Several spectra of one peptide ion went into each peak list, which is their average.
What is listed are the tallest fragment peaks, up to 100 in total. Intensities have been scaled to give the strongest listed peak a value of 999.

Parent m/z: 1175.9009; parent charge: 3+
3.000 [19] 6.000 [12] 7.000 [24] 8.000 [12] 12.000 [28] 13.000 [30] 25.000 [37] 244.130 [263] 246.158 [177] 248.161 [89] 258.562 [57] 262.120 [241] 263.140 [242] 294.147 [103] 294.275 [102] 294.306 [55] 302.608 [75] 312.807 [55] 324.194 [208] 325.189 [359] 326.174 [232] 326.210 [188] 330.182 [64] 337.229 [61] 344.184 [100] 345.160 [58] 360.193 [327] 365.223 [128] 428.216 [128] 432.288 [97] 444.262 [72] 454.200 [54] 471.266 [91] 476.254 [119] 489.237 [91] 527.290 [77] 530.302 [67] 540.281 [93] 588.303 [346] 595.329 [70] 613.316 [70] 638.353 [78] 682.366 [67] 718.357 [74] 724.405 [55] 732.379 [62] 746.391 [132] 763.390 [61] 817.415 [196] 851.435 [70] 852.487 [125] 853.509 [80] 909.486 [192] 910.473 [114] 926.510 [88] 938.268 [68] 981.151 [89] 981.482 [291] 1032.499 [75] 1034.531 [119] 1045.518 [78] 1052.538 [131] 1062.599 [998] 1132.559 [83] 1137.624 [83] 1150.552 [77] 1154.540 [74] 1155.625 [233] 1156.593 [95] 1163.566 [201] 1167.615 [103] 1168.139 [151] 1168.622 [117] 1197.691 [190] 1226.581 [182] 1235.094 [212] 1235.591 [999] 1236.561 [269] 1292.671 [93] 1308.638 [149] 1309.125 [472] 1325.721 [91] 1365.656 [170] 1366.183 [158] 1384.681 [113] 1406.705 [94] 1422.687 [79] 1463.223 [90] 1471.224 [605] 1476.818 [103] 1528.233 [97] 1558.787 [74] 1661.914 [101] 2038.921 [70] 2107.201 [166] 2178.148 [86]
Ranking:
1. Q[Gln->pyro-Glu]VIFNPNLFPYEN[Deamidated]MEGKIDRPEEYADIATK	90%
Modified residues: cyclisation to pyroglutamate on Q1 and deamidation on N13
Chemical formula: C160H237N37O51S
Calculated monoisotopic mass: 3524.6810 Da
Bond coverage: 11 of 29
Protein match: UPF0227 protein YcfP (ycfP, P0A8E1)
Matched peaks: y2 = 248.161; b3 = 324.194; int. PNL = 325.189; y4 = 432.288; b4 = 471.266; b6 = 682.366; int. PNLFPY = 732.379; y7-18 = 763.390; b8 = 909.486; y8 = 910.473; y18-17(2+) = 1032.499; y21-18(2+) = 1226.581; b21-18(2+) = 1235.094; y21(2+) = 1235.591; y11 = 1292.671; b22(2+) = 1308.638; y22(2+) = 1309.125; y23(2+) = 1365.656; y24(2+) = 1422.687; y25(2+) = 1471.224; y26(2+) = 1528.233

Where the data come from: Species sampled: Escherichia coli. These are HCD spectra.